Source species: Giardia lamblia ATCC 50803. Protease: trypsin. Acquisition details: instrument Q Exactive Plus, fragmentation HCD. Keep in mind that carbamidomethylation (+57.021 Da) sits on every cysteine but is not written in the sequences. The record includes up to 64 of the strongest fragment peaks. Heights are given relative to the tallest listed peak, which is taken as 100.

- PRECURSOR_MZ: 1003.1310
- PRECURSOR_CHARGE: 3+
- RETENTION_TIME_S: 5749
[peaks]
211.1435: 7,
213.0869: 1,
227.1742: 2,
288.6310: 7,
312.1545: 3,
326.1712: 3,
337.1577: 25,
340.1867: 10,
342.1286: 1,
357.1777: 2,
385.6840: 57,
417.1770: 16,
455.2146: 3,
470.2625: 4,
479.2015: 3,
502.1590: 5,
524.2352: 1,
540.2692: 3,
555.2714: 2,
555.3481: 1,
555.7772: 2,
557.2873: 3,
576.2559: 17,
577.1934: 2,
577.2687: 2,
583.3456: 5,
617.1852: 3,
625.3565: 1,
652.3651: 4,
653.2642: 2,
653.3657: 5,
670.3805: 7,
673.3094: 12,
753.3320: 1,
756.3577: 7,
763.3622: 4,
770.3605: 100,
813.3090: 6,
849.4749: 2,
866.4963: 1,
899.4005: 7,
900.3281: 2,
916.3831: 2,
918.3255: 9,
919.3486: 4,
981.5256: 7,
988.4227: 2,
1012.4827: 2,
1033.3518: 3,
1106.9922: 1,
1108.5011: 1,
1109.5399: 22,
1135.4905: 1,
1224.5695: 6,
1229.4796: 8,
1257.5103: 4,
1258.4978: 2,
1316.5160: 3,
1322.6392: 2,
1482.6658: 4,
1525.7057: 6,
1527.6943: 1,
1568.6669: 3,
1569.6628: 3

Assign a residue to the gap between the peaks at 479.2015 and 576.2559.
A residue mass of 97.0528, that of proline (P), matches the observed gap of 97.0544.

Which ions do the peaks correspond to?
479.2015 (y4); 576.2559 (y5 +P); 288.6310 (y5(2+)); 673.3094 (y6 +P); 337.1577 (y6(2+)); 770.3605 (y7 +P); 385.6840 (y7(2+)); 899.4005 (y8 +E); 1012.4827 (y9 +L); 1109.5399 (y10 +P); 555.2714 (y10(2+)); 1224.5695 (y11 +D); 1525.7057 (y14 +PGF); 763.3622 (y14(2+)); 227.1742 (b2 +LI); 470.2625 (b4 +EN); 583.3456 (b5 +L); 670.3805 (b6 +S); 866.4963 (b8 +PV); 981.5256 (b9 +D); 1322.6392 (b12 +PDE); 1482.6658 (b13 +C); 753.3320 (y7-NH3); 652.3651 (b6-H2O); 849.4749 (b8-NH3); 555.3481 (a5); 211.1435 (internal PL); 213.0869 (internal DP); 312.1545 (internal PVD); 326.1712 (internal DPL); 340.1867 (internal PLE); 342.1286 (internal PDE); 357.1777 (internal IEN); 417.1770 (internal PGFD); 455.2146 (internal DPLE); 502.1590 (internal PDEC); 524.2352 (internal PVDPD); 555.7772 (y10(2+) 13C)

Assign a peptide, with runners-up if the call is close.
LIENLSPVDPDECPGFDPLEPPPGSCR [almost certain, 99%]

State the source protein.
MORN repeat-containing protein (GL50803_0040783, A0A644F8P1, Giardia intestinalis), residues 58 to 84.

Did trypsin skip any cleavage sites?
There are none.

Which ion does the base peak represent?
At m/z 770.3605 the ion is y7, which denotes the last 7 residues (PPPGSCR), charge 1+.

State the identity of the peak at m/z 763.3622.
The identity of the m/z 763.3622 peak is y14(2+): the last 14 residues (PGFDPLEPPPGSCR), charge 2+.